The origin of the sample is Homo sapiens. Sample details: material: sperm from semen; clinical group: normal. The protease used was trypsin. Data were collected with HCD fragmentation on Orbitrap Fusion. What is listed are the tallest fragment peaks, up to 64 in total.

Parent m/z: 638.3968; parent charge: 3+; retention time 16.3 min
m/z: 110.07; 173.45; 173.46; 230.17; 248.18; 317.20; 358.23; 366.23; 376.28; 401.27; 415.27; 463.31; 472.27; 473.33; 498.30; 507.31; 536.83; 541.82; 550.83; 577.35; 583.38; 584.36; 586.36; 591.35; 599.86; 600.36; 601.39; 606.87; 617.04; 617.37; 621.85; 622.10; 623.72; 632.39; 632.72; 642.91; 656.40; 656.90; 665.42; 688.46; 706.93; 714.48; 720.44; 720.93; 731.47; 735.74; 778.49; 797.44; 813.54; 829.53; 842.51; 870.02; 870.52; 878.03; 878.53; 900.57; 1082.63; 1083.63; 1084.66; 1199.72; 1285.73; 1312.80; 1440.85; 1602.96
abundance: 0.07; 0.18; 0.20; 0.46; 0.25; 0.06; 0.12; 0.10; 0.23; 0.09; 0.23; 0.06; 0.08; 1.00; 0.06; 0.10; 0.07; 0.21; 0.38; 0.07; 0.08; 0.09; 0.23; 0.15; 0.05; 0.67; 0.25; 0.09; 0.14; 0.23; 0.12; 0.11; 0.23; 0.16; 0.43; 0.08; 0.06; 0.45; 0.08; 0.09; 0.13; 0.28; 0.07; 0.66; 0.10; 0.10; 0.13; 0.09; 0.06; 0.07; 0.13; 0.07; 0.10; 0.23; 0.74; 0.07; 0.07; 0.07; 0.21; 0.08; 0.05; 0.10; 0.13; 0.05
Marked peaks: y1 +K[TMT6plex] (376.28) | y2 +P (473.33) | y3 +Q (601.39) | y4 +I (714.48) | y5 +V (813.54) | y6 +S (900.57) | y8 +PS (1084.66) | y10++ +NK[TMT6plex] (778.49) | b1 +[TMT6plex]-Q (358.23) | b2 +N (472.27) | b3 +K[TMT6plex] (829.53) | b3++ (415.27) | b5++ +PS (507.31) | b6++ +S (550.83) | b7 +V (1199.72) | b7++ (600.36) | b8 +I (1312.80) | b8++ (656.90) | b9 +Q (1440.85) | b9++ (720.93) | y3-H2O (583.38) | y3-NH3 (584.36) | b5-H2O++ (498.30) | b6-H2O (1082.63) | b6-H2O++ (541.82) | b7-H2O++ (591.35) | p-H2O+++ (632.39) | p-NH3+++ (632.72) | whole tag (230.17) | b6-H2O isotope (1083.63)
Putative IDs:
1. [TMT6plex]-QNK[TMT6plex]PSSVIQPK[TMT6plex] (confidence 99%)
Modifications: a TMT 6/10/11-plex tag on the N-terminus, a TMT 6/10/11-plex tag on K3 and a TMT 6/10/11-plex tag on K11; Chemical formula: C77[13C]12H152N19[15N]3O23; Calculated monoisotopic mass: 1912.1714 Da; Mass error: -1.5 ppm; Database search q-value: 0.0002; Protein's organism: Homo sapiens; Order not shown by the fragments: P4-S5